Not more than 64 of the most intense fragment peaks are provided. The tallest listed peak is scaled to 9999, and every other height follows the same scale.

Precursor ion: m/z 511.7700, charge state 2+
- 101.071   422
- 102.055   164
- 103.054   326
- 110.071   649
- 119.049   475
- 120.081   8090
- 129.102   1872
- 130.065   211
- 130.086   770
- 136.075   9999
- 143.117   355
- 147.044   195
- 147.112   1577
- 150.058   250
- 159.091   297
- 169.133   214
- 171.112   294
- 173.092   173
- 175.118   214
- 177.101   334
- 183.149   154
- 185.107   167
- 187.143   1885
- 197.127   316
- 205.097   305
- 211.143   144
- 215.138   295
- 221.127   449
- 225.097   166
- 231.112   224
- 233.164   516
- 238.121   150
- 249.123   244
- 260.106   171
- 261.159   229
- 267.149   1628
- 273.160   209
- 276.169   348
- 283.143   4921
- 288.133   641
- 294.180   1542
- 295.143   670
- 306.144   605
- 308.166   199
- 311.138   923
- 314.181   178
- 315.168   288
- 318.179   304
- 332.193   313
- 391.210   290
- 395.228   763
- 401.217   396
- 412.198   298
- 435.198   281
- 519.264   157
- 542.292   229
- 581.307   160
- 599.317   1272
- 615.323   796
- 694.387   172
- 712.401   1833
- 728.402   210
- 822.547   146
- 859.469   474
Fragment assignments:
136.075,imm Y
120.081,imm F
283.143,a2
129.102,y1-H2O
712.401,y6
147.112,y1
294.180,y2
599.317,y5
311.138,b2
130.086,y1-NH3
395.228,y3
288.133,int(GFT-H2O)
306.144,int(GFT)
233.164,int(FI-CO)
859.469,y7
221.127,int(FT-CO)
143.117,int(IG-CO)
276.169,y2-H2O
177.101,int(GF-CO)
205.097,int(GF)
318.179,int(FIG)
171.112,int(IG)
249.123,int(FT)
261.159,int(FI)
542.292,y4
231.112,int(FT-H2O)
694.387,y6-H2O
581.307,y5-H2O
Peptide: YFIGFTFK
Assignment confidence: 99%
Modifications: none; Precursor error: -1.8 ppm; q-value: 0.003; From protein: non-specific serine/threonine protein kinase (DASC09_038300, A0AAV5QNL1); Observed mass: 1021.525 Da; Residues the ladder does not order: none

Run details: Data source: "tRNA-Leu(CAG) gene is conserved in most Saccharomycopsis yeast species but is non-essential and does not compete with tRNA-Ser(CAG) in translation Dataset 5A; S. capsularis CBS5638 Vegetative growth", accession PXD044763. Derived from Saccharomycopsis capsularis. Experimental condition: strain: CBS5638; material: cells; time: 3 days (vegetative growth); medium: YPD agar. Proteolytic enzyme: trypsin. MS instrument: Q Exactive | fragmentation: HCD.